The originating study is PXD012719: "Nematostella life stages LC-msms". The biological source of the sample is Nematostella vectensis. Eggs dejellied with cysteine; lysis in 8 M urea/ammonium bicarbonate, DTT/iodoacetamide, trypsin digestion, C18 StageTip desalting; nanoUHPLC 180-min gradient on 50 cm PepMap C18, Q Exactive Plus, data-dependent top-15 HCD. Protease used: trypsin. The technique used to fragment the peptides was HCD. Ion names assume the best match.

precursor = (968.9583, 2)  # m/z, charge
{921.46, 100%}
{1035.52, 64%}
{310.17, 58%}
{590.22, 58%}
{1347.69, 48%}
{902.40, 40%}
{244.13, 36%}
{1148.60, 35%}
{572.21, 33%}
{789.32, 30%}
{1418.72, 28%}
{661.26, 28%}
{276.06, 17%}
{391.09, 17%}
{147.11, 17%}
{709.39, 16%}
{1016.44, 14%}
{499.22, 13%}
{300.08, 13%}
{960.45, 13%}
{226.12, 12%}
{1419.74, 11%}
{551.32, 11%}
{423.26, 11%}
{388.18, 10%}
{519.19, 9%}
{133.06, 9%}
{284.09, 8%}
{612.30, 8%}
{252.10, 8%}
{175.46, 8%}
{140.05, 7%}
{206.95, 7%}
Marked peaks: 147.11 = y1, 310.17 = y2, 423.26 = y3, 551.32 = y4, 709.39 = y6, 921.46 = y8, 1035.52 = y9, 1148.60 = y10, 1347.69 = y12, 1418.72 = y13, 276.06 = b2, 391.09 = b3, 519.19 = b4, 590.22 = b5, 661.26 = b6, 789.32 = b7, 902.40 = b8, 1016.44 = b9, 572.21 = b5-18, 960.45 = p-17(2+), 244.13 = internal DK, 499.22 = internal PDSAQ, 612.30 = internal PDSAQI
Best candidate: DC(+57.02)DKAAQINPDSAQIYK
Match confidence: very high
Mods: carbamidomethylation on C2
Calculated mass: 1935.8996 Da
Mass error: +1.2 ppm
Intensity explained: 88%
Bond coverage: 13 of 16
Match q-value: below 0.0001
Protein match: Hsp70-interacting protein N-terminal domain-containing protein (NEMVEDRAFT_v1g79755, A7RFM8)
Position in protein: 163-179
Stretches of unproven order: D1-C2, P10-D11, S12-A13